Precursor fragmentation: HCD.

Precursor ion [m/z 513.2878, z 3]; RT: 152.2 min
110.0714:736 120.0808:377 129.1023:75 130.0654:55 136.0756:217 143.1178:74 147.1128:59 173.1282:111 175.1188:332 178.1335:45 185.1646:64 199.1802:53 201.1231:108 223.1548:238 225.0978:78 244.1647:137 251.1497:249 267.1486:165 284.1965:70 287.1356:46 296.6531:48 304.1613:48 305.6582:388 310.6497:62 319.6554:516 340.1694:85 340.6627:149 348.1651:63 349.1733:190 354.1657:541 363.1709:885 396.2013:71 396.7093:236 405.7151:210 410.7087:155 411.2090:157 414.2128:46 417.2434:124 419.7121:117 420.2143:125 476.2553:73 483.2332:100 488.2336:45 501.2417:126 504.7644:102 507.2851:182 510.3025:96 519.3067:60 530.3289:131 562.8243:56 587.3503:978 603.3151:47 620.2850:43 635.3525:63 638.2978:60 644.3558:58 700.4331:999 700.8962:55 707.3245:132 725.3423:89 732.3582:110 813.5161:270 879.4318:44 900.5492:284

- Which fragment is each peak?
  175.1188 y1
304.1613 y2
417.2434 y3
530.3289 y4
587.3503 y5
700.4331 y6
813.5161 y7
900.5492 y8
519.3067 y9^2
562.8243 y10^2
644.3558 y11^2
700.8962 y12^2
251.1497 b2
414.2128 b3
501.2417 b4
638.2978 b5
319.6554 b5^2
363.1709 b6^2
419.7121 b7^2
476.2553 b8^2
504.7644 b9^2
287.1356 y2-NH3
510.3025 y9-H2O^2
635.3525 y11-H2O^2
396.2013 b3-H2O
483.2332 b4-H2O
310.6497 b5-H2O^2
707.3245 b6-H2O
354.1657 b6-H2O^2
410.7087 b7-H2O^2
223.1548 a2
507.2851 precursor-H2O^3
173.1282 SI-CO internal
201.1231 SI internal
225.0978 SH internal
284.1965 ILG internal
110.0714 imm. H
136.0756 imm. Y
411.2090 b7-H2O^2 iso1
420.2143 b7^2 iso1

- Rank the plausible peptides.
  {"HLYSHSILGLLER": "99%"}